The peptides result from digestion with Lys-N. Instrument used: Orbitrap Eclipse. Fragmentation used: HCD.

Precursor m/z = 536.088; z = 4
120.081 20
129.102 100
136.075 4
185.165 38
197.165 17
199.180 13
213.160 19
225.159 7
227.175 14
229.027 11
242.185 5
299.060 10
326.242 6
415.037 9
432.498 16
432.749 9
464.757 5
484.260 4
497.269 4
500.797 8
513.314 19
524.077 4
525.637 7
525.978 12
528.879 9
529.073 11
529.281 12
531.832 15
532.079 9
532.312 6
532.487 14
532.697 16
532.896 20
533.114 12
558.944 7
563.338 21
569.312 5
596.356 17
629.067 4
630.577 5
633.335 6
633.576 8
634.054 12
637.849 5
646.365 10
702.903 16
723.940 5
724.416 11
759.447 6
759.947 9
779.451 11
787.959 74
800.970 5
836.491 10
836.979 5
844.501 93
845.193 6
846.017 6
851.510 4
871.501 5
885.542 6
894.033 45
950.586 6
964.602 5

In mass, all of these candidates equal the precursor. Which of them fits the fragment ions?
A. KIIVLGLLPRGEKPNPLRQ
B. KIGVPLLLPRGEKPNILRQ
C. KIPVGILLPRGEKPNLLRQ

Answer A: KIIVLGLLPRGEKPNPLRQ. Count the b and y ions that match: 14 for A, 3 for B and 3 for C.

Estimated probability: 99%
What each peak is: y4 at 513.31, y6 +PN at 724.42, y11^2+ at 646.37, y12^2+ +L at 702.90, y13^2+ +L at 759.45, y14^2+ +G at 787.96, y14^3+ at 525.64, y15^2+ +L at 844.50, y15^3+ at 563.34, y16^2+ +V at 894.03, y16^3+ at 596.36, y17^2+ +I at 950.59, y17^3+ at 634.05, b2 +KI at 242.19, y11-NH3^2+ at 637.85, y14-NH3^2+ at 779.45, b2-NH3 at 225.16, precursor-NH3^4+ at 531.83, internal IV-CO at 185.17, internal II-CO at 199.18, internal IV at 213.16, internal II at 227.18, internal IIV at 326.24, precursor-NH3^4+ isotope at 532.08, y13^2+ isotope at 759.95